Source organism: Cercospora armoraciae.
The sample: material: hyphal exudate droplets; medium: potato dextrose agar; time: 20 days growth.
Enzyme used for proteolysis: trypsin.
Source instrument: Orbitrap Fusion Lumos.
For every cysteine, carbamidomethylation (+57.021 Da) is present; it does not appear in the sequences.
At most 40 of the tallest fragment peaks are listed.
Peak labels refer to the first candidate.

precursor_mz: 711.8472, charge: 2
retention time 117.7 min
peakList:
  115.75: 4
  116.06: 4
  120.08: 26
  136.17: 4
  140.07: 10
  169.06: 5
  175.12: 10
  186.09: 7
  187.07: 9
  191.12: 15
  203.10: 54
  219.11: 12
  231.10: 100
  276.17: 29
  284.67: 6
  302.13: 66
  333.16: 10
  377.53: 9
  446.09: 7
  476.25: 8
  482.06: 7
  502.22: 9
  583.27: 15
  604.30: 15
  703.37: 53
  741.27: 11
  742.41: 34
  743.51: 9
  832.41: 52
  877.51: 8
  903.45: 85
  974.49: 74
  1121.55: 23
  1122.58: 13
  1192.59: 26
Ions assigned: 120.08 imm. F | 175.12 y1 | 191.12 internal AF-28 | 203.10 a2 | 219.11 internal AF | 231.10 b2 | 276.17 y2 | 302.13 b3 | 476.25 y4 | 604.30 y5 | 703.37 y6 | 832.41 y7 | 903.45 y8 | 974.49 y9 | 1121.55 y10 | 1192.59 y11
Assignment: TEAFAAEVQAETR
Conf.: near certain, 99%
PTMs: none | Elemental formula: C60H95N17O23 | Monoisotopic mass: 1421.6787 Da | Precursor error: +0.8 ppm | Share of listed intensity explained: 78% | Measured neutral mass: 1421.680 Da | Stretches of unproven order: T1-E2, A10-E11